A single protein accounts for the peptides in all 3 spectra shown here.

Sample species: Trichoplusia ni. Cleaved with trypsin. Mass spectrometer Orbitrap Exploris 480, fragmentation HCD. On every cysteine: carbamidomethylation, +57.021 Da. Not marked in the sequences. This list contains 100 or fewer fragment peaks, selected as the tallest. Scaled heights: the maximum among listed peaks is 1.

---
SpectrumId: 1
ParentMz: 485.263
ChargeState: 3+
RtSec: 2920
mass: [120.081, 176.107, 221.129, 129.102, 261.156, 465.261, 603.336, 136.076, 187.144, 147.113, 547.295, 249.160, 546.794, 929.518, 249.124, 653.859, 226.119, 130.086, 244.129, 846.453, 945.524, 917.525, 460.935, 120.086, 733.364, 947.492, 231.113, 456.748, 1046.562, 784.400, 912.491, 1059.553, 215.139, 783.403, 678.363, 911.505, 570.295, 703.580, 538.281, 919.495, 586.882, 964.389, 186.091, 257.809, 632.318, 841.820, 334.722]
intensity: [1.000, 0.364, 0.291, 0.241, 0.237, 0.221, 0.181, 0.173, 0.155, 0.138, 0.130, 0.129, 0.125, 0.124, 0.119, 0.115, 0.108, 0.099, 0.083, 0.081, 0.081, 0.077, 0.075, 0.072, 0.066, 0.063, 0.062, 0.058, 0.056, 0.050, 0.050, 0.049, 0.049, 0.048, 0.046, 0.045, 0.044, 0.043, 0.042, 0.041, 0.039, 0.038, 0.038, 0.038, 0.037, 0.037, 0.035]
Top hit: FTIYPRSQTVNK, probability 99%
Fragment ions: 147.113 is y1, 261.156 is y2, 929.518 is y8, 465.261 is y8^2+, 546.794 is y9^2+, 603.336 is y10^2+, 653.859 is y11^2+, 249.124 is b2, 129.102 is y1-H2O, 130.086 is y1-NH3, 244.129 is y2-NH3, 911.505 is y8-H2O, 912.491 is y8-NH3, 456.748 is y8-NH3^2+, 538.281 is y9-NH3^2+, 231.113 is b2-H2O, 221.129 is a2, 187.144 is TI-CO internal, 215.139 is TI internal, 120.081 is immonium F, 136.076 is immonium Y, 547.295 is y9^2+ isotope

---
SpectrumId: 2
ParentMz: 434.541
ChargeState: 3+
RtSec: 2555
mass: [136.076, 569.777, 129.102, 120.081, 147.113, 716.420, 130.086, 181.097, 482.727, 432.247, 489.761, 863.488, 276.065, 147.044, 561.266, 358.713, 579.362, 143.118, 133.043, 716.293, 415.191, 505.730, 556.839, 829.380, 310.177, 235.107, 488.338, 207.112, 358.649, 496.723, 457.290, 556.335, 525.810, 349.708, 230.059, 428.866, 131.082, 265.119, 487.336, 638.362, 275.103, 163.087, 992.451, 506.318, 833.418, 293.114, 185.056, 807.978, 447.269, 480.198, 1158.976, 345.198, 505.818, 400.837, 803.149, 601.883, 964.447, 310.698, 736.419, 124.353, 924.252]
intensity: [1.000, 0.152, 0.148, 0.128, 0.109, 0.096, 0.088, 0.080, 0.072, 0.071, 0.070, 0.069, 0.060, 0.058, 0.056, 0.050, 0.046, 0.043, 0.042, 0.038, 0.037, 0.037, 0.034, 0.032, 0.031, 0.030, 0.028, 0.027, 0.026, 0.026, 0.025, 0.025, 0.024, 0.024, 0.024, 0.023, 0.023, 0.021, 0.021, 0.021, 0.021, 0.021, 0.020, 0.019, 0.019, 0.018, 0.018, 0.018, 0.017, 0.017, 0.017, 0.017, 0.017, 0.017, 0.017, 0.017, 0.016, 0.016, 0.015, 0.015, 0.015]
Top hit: YCDFHRLYK, probability 99%
Fragment ions: 147.113 is y1, 310.177 is y2, 579.362 is y4, 716.420 is y5, 358.713 is y5^2+, 863.488 is y6, 432.247 is y6^2+, 489.761 is y7^2+, 569.777 is y8^2+, 496.723 is b7^2+, 129.102 is y1-H2O, 130.086 is y1-NH3, 561.266 is y8-NH3^2+, 428.866 is precursor-NH3^3+, 276.065 is CD internal, 120.081 is immonium F, 133.043 is immonium C(cam), 136.076 is immonium Y

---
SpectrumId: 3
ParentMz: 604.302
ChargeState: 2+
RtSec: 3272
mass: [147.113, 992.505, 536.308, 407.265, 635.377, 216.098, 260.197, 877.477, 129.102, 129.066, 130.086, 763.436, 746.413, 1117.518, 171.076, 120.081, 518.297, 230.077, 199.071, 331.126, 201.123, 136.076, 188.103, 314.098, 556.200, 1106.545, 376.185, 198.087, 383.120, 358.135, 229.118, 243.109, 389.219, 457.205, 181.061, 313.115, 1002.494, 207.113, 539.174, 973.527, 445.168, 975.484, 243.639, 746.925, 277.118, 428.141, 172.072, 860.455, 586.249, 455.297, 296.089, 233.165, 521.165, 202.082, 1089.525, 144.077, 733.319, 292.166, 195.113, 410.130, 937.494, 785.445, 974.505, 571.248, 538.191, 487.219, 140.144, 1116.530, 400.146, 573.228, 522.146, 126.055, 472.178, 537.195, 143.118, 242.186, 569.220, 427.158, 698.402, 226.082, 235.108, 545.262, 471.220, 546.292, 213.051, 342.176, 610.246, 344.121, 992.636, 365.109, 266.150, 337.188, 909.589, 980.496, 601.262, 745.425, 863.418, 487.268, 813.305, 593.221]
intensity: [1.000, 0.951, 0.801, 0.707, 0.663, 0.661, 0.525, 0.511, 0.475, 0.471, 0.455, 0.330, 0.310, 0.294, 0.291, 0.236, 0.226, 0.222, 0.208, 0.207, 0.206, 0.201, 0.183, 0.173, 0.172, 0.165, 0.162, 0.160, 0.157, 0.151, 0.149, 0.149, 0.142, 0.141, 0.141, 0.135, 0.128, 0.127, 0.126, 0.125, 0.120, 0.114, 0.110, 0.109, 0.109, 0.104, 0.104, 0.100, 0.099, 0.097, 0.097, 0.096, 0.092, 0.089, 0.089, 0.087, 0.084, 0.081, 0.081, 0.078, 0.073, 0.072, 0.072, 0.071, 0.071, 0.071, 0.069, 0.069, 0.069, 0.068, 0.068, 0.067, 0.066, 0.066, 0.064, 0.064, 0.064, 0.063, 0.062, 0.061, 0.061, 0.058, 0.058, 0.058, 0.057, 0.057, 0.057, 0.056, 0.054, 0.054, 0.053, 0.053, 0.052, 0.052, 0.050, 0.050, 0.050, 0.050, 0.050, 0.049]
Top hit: TNDNQVEFLK, probability 99%
Fragment ions: 147.113 is y1, 260.197 is y2, 407.265 is y3, 536.308 is y4, 635.377 is y5, 763.436 is y6, 877.477 is y7, 992.505 is y8, 1106.545 is y9, 216.098 is b2, 331.126 is b3, 445.168 is b4, 573.228 is b5, 129.102 is y1-H2O, 130.086 is y1-NH3, 242.186 is y2-H2O, 518.297 is y4-H2O, 745.425 is y6-H2O, 746.413 is y6-NH3, 860.455 is y7-NH3, 975.484 is y8-NH3, 1089.525 is y9-NH3, 545.262 is y9-NH3^2+, 198.087 is b2-H2O, 199.071 is b2-NH3, 313.115 is b3-H2O, 314.098 is b3-NH3, 427.158 is b4-H2O, 428.141 is b4-NH3, 556.200 is b5-NH3, 188.103 is a2, 201.123 is VE-CO internal, 202.082 is ND-CO internal, 229.118 is VE internal, 230.077 is ND internal, 243.109 is NQ internal, 277.118 is EF internal, 342.176 is NQV internal, 344.121 is NDN internal, 358.135 is DNQ internal, 376.185 is VEF internal, 457.205 is DNQV internal, 471.220 is NQVE internal, 472.178 is NDNQ internal, 120.081 is immonium F

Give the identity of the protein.
Nuclear pore complex protein Nup85 (LOC113492237, A0A7E5VAW0).

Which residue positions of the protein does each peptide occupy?
FTIYPRSQTVNK (43-54), TNDNQVEFLK (101-110), YCDFHRLYK (550-558).

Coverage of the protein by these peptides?
5% (31 of 652 residues).